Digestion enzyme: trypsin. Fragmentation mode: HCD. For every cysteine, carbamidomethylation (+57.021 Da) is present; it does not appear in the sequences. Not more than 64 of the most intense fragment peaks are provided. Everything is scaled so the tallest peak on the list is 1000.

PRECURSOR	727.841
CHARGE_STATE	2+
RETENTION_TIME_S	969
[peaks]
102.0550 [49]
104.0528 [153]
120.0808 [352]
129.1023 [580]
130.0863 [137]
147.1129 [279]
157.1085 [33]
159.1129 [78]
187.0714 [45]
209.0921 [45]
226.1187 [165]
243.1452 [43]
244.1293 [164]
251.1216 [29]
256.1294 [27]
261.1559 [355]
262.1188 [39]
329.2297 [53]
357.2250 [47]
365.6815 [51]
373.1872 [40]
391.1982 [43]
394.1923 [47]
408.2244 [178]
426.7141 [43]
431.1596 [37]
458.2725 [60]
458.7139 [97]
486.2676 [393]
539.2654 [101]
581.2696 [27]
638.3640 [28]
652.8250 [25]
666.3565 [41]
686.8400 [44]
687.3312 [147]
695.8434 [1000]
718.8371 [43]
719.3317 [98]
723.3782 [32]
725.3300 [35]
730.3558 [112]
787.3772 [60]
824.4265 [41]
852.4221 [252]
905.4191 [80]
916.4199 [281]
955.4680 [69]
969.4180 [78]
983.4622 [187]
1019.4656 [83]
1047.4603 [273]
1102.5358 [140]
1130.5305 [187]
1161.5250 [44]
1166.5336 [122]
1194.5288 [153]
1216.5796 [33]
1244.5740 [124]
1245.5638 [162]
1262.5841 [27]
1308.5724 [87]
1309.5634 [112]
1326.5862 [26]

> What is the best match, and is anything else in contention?
RTVEPM(+15.99)GEMFNK
Assignment confidence: 99%
Next best: none close

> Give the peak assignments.
102.0550 [imm E], 104.0528 [imm M], 120.0808 [imm F], 129.1023 [y1-H2O], 130.0863 [y1-NH3], 147.1129 [y1], 187.0714 [internal GE], 243.1452 [y2-H2O], 244.1293 [y2-NH3], 261.1559 [y2], 262.1188 [internal FN], 329.2297 [a3], 357.2250 [b3], 365.6815 [b6^2+], 391.1982 [y3-NH3], 394.1923 [b7^2+], 408.2244 [y3], 431.1596 [internal EPM(+15.99)G], 458.2725 [a4], 458.7139 [b8^2+], 486.2676 [b4], 539.2654 [y4], 666.3565 [b6-CH4SO], 695.8434 [prec-CH4SO^2+], 718.8371 [prec-H2O^2+], 719.3317 [prec-NH3^2+], 723.3782 [b7-CH4SO], 725.3300 [y6], 730.3558 [b6], 787.3772 [b7], 852.4221 [b8-CH4SO], 905.4191 [y8-CH4SO], 916.4199 [b8], 969.4180 [y8], 983.4622 [b9-CH4SO], 1019.4656 [a9], 1047.4603 [b9], 1130.5305 [b10-CH4SO], 1166.5336 [a10], 1194.5288 [b10], 1244.5740 [b11-CH4SO], 1308.5724 [b11]

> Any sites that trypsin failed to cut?
1, after R1.

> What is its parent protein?
Apolipoprotein A-IV (Apoa4, P06728), residues 305 to 316.

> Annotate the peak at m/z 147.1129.
The peak at m/z 147.1129 is y1: the last residue (K), charge 1+.